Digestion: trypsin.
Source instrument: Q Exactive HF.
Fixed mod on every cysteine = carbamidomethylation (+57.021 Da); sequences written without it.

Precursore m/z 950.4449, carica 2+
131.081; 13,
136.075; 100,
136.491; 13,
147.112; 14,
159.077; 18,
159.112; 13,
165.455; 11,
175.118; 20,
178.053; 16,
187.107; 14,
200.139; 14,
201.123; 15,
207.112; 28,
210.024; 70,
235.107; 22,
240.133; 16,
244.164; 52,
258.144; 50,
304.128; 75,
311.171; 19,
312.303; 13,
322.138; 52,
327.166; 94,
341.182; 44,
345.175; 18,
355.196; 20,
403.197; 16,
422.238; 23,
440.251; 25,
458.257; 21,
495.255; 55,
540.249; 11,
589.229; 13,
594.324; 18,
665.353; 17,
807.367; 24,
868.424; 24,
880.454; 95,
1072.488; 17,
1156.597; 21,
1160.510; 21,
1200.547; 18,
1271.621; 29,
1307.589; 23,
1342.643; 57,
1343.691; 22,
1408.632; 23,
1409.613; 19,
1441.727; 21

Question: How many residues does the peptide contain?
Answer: The peptide is 16 residues long.

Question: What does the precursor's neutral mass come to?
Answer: (m/z − 1.00728) × 2 = 1898.875 Da.

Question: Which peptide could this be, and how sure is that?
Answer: AYSVATFYENFSFEPK [high]

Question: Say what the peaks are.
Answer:
immonium Y 136.075
y1 147.112
a2 207.112
b2 235.107
int SVA-H2O 240.133
y2 244.164
int SVA 258.144
b3-H2O 304.128
b3 322.138
y3-H2O 355.196
b4-H2O 403.197
y7 868.424
y9 1160.510
y10 1307.589
y11 1408.632

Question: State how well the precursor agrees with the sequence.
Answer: +1.4 ppm, based on a calculated m/z of 950.4436.

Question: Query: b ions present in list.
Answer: b2 and b3.